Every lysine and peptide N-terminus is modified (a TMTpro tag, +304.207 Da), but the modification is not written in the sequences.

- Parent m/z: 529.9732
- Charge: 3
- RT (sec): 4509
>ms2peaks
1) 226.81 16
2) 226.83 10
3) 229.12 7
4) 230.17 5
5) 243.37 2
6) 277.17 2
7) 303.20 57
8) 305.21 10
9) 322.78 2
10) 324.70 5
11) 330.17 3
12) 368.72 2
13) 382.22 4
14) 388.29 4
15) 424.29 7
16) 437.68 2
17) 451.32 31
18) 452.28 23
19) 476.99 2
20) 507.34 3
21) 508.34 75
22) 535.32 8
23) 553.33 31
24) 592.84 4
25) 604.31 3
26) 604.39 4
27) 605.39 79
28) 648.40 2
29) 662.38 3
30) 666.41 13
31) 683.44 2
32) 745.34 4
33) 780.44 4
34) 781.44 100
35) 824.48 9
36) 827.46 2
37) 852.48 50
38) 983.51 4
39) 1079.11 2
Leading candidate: FTLDAMPGK
Confidence in the match: 99%
Molecular formula: C60[13C]14H120N12[15N]4O19S; Precursor error: -0.6 ppm; Intensity explained: 86%; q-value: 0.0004; Order not fixed by the main ion series: none
What each peak is:
y1 451.32
y2 508.34
y3 605.39
y3 2+ 303.20
y4 2+ 368.72
b1 452.28
b2 553.33
b3 666.41
b4 781.44
b5 852.48
b6 983.51
b2-H2O 535.32
b3-H2O 648.40
a1 424.29
a5 824.48
LD internal 229.12
TLD internal 330.17
cleaved tag 305.21

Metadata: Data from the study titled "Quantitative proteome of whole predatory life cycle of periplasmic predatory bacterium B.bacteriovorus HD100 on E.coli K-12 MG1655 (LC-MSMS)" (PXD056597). The sample derives from Bdellovibrio bacteriovorus HD100. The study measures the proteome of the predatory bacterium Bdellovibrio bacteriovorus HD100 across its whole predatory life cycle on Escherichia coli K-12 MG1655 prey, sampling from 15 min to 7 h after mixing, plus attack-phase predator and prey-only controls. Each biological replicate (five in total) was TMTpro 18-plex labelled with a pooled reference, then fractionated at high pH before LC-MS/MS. Proteins were cut into peptides with trypsin. For these measurements the instrument was Orbitrap Fusion Lumos.